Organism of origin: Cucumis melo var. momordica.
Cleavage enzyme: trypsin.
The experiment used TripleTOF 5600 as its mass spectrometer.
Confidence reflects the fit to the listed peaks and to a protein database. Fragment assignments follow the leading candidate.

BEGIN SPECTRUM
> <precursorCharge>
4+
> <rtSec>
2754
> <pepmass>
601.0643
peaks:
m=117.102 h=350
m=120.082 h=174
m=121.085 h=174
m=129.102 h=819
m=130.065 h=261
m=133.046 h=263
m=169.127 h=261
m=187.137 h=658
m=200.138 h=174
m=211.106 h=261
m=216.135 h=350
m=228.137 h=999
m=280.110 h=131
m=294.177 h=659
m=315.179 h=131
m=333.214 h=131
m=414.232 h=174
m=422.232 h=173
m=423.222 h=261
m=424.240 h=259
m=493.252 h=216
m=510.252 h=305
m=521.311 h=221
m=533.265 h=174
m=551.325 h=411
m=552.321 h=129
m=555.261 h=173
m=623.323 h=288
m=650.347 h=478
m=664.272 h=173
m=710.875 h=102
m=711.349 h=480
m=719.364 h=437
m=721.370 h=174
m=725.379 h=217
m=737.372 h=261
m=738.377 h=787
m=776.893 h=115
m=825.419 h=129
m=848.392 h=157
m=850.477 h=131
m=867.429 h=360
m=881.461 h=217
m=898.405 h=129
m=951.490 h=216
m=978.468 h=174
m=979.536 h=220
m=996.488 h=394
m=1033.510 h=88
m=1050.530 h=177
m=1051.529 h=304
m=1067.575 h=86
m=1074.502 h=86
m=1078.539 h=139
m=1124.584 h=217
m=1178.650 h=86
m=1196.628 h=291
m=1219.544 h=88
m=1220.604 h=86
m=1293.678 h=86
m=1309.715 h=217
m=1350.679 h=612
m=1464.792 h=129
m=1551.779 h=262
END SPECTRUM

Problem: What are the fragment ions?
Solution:
333.21 → y3
551.33 → y5
711.35 → y6
881.46 → y8
996.49 → y9
1124.58 → y10
1551.78 → y14
725.38 → y20+++
228.14 → b2
422.23 → b4
521.31 → b5
650.35 → b6
737.37 → b7
850.48 → b8
1078.54 → b20++
978.47 → y9-H2O
211.11 → b2-NH3
719.36 → b7-H2O
200.14 → a2
423.22 → internal PPVE
120.08 → immonium F

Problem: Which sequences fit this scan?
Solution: VQPPVESLDQLAKDGLC[Carbamidomethyl]FASKV
Reliability: almost certain

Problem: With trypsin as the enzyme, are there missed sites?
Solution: 2 found, after K13 and K21.

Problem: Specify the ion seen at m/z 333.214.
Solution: Assignment for m/z 333.214: y3, i.e. the last 3 residues (SKV), charge 1+.

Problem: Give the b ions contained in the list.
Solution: b2, b4, b5, b6, b7, b8 and b20.

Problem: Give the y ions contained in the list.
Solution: y3, y5, y6, y8, y9, y10, y14 and y20.